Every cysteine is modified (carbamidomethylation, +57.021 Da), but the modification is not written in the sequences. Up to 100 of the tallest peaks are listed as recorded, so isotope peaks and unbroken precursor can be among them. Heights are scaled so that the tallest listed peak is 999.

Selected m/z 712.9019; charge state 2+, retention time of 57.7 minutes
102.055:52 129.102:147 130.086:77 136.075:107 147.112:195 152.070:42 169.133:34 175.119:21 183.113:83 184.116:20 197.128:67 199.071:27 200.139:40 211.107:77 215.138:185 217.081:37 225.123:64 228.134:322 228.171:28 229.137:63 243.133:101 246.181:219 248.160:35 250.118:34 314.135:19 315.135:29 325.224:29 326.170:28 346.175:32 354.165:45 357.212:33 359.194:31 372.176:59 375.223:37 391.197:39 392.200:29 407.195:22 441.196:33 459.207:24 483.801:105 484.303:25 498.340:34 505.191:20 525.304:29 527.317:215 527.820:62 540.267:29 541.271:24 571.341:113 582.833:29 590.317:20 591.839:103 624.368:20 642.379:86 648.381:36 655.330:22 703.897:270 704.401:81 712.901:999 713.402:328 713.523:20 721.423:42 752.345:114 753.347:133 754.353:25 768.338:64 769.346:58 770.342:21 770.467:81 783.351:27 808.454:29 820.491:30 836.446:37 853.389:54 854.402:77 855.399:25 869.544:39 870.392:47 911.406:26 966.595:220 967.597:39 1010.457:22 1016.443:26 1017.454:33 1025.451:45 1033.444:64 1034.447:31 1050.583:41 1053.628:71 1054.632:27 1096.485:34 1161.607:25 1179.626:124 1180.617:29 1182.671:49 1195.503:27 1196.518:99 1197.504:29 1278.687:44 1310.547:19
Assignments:
147.112  y1 +K
246.181  y2 +V
375.223  y3 +E
571.341  y5 +PV
642.379  y6 +A
770.467  y7 +K
869.544  y8 +V
966.595  y9 +P
483.801  y9++
1053.628  y10 +S
527.317  y10++
1182.671  y11 +E
591.839  y11++
648.381  y12++ +L
243.133  b2 +EL
372.176  b3 +E
459.207  b4 +S
655.330  b6 +PV
1050.583  b10
1179.626  b11 +E
590.317  b11++
1278.687  b12 +V
129.102  y1-H2O
130.086  y1-NH3
228.171  y2-H2O
357.212  y3-H2O
624.368  y6-H2O
582.833  y11-H2O++
225.123  b2-H2O
354.165  b3-H2O
441.196  b4-H2O
836.446  b8-H2O
1161.607  b11-H2O
102.055  a1
215.138  a2
703.897  prec-H2O++
712.901  prec++
169.133  internal-PV-CO
197.128  internal-PV
199.071  internal-ES-H2O
200.139  internal-KA
217.081  internal-ES
314.135  internal-ESP
325.224  internal-PVK
326.170  internal-PVE
484.303  y9++ isotope
527.820  y10++ isotope
704.401  prec-H2O++ isotope
713.402  prec++ isotope
967.597  y9 isotope
1054.632  y10 isotope
Putative peptide: ELESPVKAPVEVK
Match confidence: 99%
Modified residues: none
Theoretical neutral mass: 1423.7922 Da
Explained intensity: 67%
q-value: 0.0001
Neutral mass: 1423.789 Da
Residues whose order the peaks leave open: P9-V10

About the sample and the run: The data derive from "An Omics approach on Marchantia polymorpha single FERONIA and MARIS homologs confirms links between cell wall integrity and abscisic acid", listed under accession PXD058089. Sampled organism(s): Marchantia polymorpha. Sample details: run type: fraction series; material: thallus with rhizoids; pooled conditions: Tak-1, Tak-2, Mpfer-1, Mpmri-1; extract: strong cation exchange fractionation; fraction: SCX fraction 6. For digestion, trypsin was used. Fragment spectra were generated by HCD and measured on Q Exactive Plus.